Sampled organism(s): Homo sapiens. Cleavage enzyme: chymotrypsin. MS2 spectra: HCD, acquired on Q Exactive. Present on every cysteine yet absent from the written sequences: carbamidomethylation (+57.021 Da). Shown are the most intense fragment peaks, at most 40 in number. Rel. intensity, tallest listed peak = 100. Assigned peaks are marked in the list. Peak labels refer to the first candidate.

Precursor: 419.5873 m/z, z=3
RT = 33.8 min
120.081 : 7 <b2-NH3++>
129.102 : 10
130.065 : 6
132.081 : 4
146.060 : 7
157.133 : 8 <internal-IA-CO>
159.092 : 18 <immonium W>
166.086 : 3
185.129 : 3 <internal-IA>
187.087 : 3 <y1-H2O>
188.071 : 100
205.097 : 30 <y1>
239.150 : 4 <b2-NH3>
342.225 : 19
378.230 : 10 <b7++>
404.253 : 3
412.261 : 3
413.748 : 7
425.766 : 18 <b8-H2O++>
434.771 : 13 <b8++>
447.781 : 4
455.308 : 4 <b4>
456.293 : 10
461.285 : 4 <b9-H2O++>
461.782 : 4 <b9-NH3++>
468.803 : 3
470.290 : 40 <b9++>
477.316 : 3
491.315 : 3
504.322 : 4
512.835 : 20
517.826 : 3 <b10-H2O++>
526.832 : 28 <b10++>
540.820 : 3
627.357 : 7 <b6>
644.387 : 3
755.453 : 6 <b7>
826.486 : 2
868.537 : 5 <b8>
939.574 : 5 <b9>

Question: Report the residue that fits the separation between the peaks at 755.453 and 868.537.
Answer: Gap 113.084: leucine or isoleucine (L/I), residue mass 113.084.

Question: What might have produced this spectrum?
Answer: VRAKGDKIAIW
Probability correct: 99%

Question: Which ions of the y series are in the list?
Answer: y1.